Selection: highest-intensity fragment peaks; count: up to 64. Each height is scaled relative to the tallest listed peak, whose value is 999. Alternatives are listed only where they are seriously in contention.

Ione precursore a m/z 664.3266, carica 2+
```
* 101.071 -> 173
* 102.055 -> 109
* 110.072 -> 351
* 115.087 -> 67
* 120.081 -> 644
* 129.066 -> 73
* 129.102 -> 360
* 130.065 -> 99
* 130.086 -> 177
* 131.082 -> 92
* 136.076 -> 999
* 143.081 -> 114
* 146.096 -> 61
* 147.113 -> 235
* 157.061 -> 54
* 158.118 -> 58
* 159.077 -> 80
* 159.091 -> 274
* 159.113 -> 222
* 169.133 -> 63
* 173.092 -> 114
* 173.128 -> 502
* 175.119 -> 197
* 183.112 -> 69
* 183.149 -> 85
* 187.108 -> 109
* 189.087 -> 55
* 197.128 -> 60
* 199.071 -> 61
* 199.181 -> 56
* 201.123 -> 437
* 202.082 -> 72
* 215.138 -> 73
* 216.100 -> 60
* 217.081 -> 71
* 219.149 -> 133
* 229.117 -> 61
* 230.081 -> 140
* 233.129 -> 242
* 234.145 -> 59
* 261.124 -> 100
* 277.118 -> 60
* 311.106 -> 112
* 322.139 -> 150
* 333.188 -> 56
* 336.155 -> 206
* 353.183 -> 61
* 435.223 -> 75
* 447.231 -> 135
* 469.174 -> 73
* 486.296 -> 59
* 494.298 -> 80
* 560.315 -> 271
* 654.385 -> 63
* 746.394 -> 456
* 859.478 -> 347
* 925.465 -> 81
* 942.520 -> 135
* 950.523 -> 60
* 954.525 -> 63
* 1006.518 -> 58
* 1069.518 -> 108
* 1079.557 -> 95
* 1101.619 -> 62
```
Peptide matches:
- SAYM[Oxidation]LWLNSAR - 0.99
Chemical formula: C59H90N16O17S
Precursor mass error: -0.3 ppm
Cleavages seen: 8 of 10
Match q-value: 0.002
Protein match: High mobility group protein D (HmgD, Q05783)
Protein positions: 10-20
Measured neutral mass: 1326.639 Da
Cleavage: one end was not made by the enzyme
Order not shown by the fragments: S1-A2, S9-A10
Fragment matches: a2 at 131.082, imm Y at 136.076, b2 at 159.077, imm W at 159.091, y1 at 175.119, b3 at 322.139, y3 at 333.188, y4 at 447.231, b4 at 469.174, y5 at 560.315, y6 at 746.394, y7 at 859.478, y8-CH4SO at 942.520, y8 at 1006.518

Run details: Organism: Drosophila melanogaster. The proteins had been digested by trypsin. MS instrument: Q Exactive | fragmentation: HCD.